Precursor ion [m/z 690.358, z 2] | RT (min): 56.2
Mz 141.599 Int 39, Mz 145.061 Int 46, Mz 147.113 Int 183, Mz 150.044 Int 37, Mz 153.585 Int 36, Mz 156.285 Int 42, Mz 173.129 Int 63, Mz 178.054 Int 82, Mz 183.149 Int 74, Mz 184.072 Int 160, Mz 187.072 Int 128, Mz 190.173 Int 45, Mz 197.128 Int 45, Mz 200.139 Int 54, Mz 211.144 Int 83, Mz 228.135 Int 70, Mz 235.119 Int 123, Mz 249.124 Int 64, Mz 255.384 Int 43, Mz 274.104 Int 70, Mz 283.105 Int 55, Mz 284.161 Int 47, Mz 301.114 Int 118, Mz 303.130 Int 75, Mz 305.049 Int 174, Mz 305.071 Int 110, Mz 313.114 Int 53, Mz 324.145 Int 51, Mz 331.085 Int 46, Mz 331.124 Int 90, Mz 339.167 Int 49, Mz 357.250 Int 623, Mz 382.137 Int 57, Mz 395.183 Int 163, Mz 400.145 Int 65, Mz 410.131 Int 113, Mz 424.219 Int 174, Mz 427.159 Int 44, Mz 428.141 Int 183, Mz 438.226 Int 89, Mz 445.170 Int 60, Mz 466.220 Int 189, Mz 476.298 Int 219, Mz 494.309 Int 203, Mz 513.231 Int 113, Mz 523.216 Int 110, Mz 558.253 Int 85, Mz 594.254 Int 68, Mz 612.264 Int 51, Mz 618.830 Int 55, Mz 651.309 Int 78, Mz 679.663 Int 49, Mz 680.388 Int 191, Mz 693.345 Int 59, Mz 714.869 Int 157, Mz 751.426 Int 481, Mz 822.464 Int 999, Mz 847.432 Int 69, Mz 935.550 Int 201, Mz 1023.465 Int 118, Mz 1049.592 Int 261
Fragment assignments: {"145.061": "b2+", "147.113": "y1+", "183.149": "PI-CO internal", "184.072": "b3-H2O+", "187.072": "GE internal", "200.139": "NL-CO internal", "211.144": "PI internal", "228.135": "NL internal", "235.119": "HP internal", "274.104": "SGE internal", "283.105": "GEN-H2O internal", "301.114": "GEN internal", "303.130": "a4+", "313.114": "b4-H2O+", "324.145": "WH internal", "331.124": "b4+", "357.250": "y3+", "395.183": "AWH internal", "427.159": "b5-H2O+", "428.141": "b5-NH3+", "445.170": "b5+", "466.220": "AAWH internal", "476.298": "y4-H2O+", "494.309": "y4+", "558.253": "b6+", "612.264": "b7-NH3+", "680.388": "y5+", "751.426": "y6+", "822.464": "y7+", "935.550": "y8+", "1023.465": "b10+", "1049.592": "y9+"}
Putative peptide: GSGENLAAWHPIK - very strong, 99%
Mods: none
Chemical formula: C62H94N18O18
Backbone bonds with an ion: 9 of 12
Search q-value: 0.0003
Measured neutral mass: 1378.701 Da

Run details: The sample was sourced from Mus musculus. Conditions of this sample: material: cerebrospinal fluid. Digest: trypsin. Fragmentation: HCD; instrument: Q Exactive HF.